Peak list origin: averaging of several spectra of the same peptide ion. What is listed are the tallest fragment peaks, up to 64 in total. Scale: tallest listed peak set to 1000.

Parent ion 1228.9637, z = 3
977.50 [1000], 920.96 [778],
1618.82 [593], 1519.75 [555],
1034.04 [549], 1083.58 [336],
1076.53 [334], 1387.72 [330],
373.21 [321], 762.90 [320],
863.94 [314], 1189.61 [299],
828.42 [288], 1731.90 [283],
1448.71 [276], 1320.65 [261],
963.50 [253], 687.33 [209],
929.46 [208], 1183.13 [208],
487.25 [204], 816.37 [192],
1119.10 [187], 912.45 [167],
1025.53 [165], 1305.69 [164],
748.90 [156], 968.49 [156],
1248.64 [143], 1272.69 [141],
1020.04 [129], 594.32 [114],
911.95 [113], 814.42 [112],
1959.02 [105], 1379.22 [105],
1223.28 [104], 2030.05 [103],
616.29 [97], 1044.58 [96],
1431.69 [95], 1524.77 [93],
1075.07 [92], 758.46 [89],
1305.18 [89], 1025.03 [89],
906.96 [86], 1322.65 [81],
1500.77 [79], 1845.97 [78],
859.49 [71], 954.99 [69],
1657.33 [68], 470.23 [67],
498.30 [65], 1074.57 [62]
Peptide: ERVIFLTGQVEDHMANLIVAQMLFLEAENPEK
Certainty: 0.99
Competing matches: none found
Mods: none
Source protein: ATP-dependent Clp protease proteolytic subunit (clpP, P0A6G7)
Location: 40-71
Fragment annotation:
mz,ion
373.21,y3
470.23,y4-NH3
487.25,y4
498.30,b4
616.29,y5
687.33,y6
758.46,b6
762.90,b13++
816.37,y7
828.42,b14++
863.94,b15++
911.95,b16-H2O++
912.45,b16-H2O++ isotope
920.96,b16++
929.46,y8
968.49,b17-H2O++
977.50,b17++
1025.03,b18-H2O++
1025.53,b18-NH3++
1034.04,b18++
1044.58,b9
1074.57,b19-H2O++
1075.07,b19-NH3++
1076.53,y9
1083.58,b19++
1119.10,b20++
1183.13,b21++
1189.61,y10
1223.28,p-NH3+++
1248.64,b22++
1272.69,b11
1305.18,b23++
1305.69,b23++ isotope
1320.65,y11
1387.72,b12
1431.69,y12-NH3
1448.71,y12
1519.75,y13
1524.77,b13
1618.82,y14
1731.90,y15
1959.02,y17
2030.05,y18

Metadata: Species sampled: Escherichia coli. Method used for fragmentation: HCD.